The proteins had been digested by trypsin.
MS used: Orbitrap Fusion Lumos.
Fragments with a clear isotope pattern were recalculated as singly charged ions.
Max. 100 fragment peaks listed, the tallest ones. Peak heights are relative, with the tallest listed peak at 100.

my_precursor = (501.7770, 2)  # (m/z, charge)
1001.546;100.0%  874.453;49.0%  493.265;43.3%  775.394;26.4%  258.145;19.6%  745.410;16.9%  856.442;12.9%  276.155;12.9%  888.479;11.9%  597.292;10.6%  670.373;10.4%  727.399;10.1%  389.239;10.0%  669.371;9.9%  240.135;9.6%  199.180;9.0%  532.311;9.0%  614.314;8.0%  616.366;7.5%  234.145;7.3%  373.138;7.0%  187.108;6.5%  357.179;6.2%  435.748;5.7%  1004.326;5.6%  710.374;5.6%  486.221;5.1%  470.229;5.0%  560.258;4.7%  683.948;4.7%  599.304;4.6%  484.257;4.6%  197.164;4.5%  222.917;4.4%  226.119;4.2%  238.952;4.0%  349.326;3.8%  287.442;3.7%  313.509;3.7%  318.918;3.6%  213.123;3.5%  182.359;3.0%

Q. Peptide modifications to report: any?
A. No, there is none to report.

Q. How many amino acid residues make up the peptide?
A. 8 residues.

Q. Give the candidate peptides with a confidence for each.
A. KEENLLEK
Estimated confidence: 99%
Could also be: none

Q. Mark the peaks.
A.
y7 874.453
precursor-NH3++ 493.265
b2 258.145
y6 745.410
b7 856.442
y2 276.155
b5-NH3 597.292
b6 727.399
y3 389.239
b2-H2O 240.135
b5 614.314
y5 616.366
internal EEN 373.138
internal ENL 357.179
b6-NH3 710.374
internal EENL 486.221